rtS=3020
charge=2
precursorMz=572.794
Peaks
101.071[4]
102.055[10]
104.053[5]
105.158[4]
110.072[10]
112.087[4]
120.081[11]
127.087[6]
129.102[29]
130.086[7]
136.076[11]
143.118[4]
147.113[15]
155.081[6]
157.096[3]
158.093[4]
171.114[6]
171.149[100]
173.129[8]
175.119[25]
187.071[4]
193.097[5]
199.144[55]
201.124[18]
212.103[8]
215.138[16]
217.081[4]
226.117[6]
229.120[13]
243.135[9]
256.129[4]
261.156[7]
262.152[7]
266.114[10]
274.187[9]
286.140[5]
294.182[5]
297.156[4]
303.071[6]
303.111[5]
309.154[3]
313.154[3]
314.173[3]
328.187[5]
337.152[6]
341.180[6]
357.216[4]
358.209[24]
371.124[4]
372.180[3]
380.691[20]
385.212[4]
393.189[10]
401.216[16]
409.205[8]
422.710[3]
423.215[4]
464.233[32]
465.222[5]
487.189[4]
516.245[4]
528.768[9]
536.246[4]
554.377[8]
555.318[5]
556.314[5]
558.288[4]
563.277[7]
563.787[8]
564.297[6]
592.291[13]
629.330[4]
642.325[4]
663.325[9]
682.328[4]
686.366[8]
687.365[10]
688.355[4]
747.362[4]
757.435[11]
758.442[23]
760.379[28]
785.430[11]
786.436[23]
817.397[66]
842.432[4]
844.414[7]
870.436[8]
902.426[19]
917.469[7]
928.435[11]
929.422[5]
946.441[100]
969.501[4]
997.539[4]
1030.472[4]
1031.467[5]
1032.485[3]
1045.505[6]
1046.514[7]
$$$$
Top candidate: VVEGPAQAMSR (99%)
Modifications: none
Molecular formula: C47H81N15O16S
Bonds covered: 10 of 10
From protein: Apolipoprotein L2 (APOL2, Q9BQE5)
Protein positions: 260-270
Taxon: Homo sapiens
Neutral mass: 1143.573 Da
Order not shown by the fragments: none
Interpreted peaks:
  171.149 a2
  946.441 y9
  817.397 y8
  199.144 b2
  464.233 y4
  760.379 y7
  175.119 y1
  380.691 y7^2
  201.124 VE-CO internal
  229.120 VE internal
  592.291 y5
  928.435 y9-H2O
  102.055 imm. E
  393.189 y3
  663.325 y6
  563.787 precursor-H2O^2
  409.205 y8^2
  262.152 y2
  1046.514 y10 isotope
  226.117 GPA internal
  127.087 GP-CO internal
  155.081 GP internal
  1045.505 y10
  328.187 b3
  104.053 imm. M
  286.140 VEG internal
  929.422 y9-NH3
  297.156 PAQ internal
  101.071 imm. Q
  158.093 y1-NH3
  187.071 EG internal
  385.212 b4
  357.216 a4
  112.087 imm. R-NH3
  372.180 y7-NH3^2
Probably mixed in: IESGELDPER [z=2] - b2 243.135, y3 401.216, y4 516.245, y5 629.330, y8 902.426, y9 1031.467

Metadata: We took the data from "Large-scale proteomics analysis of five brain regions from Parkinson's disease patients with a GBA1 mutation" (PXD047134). The biological source of the sample is Homo sapiens. Sample details: material: brain tissue; clinical group: idiopathic Parkinson's disease. The peptides result from digestion with trypsin. The instrument in this experiment was Q Exactive HF; ions were fragmented by HCD.